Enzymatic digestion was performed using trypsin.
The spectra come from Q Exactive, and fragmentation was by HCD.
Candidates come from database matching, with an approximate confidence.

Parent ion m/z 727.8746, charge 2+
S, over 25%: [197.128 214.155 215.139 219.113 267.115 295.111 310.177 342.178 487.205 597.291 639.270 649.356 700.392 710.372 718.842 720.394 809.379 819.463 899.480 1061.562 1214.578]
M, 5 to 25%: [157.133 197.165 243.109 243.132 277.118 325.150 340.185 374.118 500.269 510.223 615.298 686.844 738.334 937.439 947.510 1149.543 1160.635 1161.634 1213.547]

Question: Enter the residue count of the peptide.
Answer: The peptide has 12 residues.

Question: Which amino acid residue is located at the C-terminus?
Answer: Lysine, written K.

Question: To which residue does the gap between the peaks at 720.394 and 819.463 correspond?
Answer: The peaks are 99.069 apart, matching valine (V) with residue mass 99.068.

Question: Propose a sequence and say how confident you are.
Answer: YMVNQVAPIEYK (confidence 0.99)

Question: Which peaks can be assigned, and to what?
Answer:
a2	267.115
b2	295.111
y2	310.177
int(PIE)	340.185
int(VNQ)	342.178
y5	649.356
y6	720.394
y7	819.463
y9	1061.562
y10	1160.635
y10 isotope	1161.634

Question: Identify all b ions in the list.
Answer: b2.

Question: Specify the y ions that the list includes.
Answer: y2, y5, y6, y7, y9 and y10.